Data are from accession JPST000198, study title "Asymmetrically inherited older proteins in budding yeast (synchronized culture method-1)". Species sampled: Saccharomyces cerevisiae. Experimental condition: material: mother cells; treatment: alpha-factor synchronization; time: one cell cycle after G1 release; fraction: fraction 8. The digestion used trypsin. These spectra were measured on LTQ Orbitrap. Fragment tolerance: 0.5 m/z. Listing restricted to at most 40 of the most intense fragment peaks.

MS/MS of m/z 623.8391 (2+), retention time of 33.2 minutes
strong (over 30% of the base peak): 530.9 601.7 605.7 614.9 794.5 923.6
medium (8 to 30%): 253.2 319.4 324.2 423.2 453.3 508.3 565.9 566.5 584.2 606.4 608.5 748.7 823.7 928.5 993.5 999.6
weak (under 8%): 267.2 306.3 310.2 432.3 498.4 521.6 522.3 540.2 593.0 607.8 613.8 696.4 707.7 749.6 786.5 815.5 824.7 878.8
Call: DAHESVGLIATK[Label:13C(6)]
Confidence in the match: 99%
Precursor mass error: -1.9 ppm
Explained intensity: 54%
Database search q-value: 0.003
Precursor neutral mass: 1245.664 Da
Fragment annotation:
y6	608.5
y8	794.5
y9	923.6
y10^2+	530.9
y11^2+	566.5
b3	324.2
b5	540.2
b7	696.4
b10	993.5
b3-H2O	306.3
b5-H2O	522.3
b4 or y9-H2O^2+	453.3
precursor-H2O^2+	614.9